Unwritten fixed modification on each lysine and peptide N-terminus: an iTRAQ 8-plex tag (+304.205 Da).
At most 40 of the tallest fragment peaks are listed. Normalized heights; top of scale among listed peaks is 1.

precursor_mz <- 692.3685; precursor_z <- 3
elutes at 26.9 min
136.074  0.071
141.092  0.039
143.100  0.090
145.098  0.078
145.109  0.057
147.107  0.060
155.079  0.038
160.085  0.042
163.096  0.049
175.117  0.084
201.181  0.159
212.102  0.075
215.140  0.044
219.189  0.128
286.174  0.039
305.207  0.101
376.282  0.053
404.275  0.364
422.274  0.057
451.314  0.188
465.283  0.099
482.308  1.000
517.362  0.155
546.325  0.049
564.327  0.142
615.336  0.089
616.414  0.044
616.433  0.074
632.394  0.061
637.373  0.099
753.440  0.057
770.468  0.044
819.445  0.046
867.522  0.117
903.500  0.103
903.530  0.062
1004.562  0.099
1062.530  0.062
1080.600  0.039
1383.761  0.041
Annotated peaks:
305.207: tag ion
376.282: a1
404.275: b1
451.314: y1
517.362: b2
616.433: b3
637.373: y3
770.468: b5-H2O
1004.562: b7
Peptide call: VIVDGTDMTAMGEK
Confidence: fairly confident, 90%
Mods: only the fixed ones; Formula: C74[13C]14H151N21[15N]2O29S2; Monoisotopic mass: 2074.0900 Da; Explained intensity: 27%; Backbone bonds with an ion: 6 of 13; Protein match: ABC transporter domain-containing protein (TEU_02970, A0A097QSE3); Taxon: Thermococcus eurythermalis; Residues whose order the peaks leave open: D4-D7, M8-M11, G12-E13
Apparently also in the isolation window: SATPSANEVVDIPNPTPGVYK, charge 4, m/z 691.88; its peaks: b3 564.327, b6 819.445, y5 867.522, b8 1062.530

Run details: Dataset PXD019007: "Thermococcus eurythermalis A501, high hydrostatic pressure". Organism(s): Thermococcus eurythermalis. Sample conditions: strain: A501; material: cells; medium: Thermococcales rich medium; genome: CP008887-CP008888. Peptides were generated by digestion with trypsin. Which instrument? TripleTOF 5600.